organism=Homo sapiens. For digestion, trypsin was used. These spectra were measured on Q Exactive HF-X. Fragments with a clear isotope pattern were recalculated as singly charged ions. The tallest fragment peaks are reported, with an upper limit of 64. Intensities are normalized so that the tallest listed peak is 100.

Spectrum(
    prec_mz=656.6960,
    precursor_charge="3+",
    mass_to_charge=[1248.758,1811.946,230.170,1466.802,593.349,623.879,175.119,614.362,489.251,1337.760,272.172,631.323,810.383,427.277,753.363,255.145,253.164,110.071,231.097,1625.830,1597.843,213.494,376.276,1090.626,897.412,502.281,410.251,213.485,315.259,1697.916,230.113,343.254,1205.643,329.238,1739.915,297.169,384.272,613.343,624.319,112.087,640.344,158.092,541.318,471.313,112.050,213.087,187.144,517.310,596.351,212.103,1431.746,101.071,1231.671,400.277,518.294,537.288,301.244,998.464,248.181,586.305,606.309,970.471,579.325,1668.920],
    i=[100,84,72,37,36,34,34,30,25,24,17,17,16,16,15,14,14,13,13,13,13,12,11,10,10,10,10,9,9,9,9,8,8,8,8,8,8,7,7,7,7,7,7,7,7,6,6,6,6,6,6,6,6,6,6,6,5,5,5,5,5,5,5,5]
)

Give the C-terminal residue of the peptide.
R = arginine.

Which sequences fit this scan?
(+229.16)-LGHAEQK(+229.16)DEMVPR
Probability correct: 99%

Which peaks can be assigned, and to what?
230.170 = tag ion | 1466.802 = b9 | 175.119 = y1 | 1337.760 = b8 | 272.172 = y2 | 631.323 = y5 | 255.145 = y2-NH3 | 110.071 = H immonium | 1625.830 = y12 | 1597.843 = b10 | 502.281 = y4 | 315.259 = a1 | 343.254 = b1 | 112.087 = R-NH3 immonium | 158.092 = y1-NH3 | 1431.746 = y10 | 101.071 = Q immonium | 1231.671 = y8 | 400.277 = b2

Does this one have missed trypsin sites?
The chain stayed uncut after K7, which makes 1.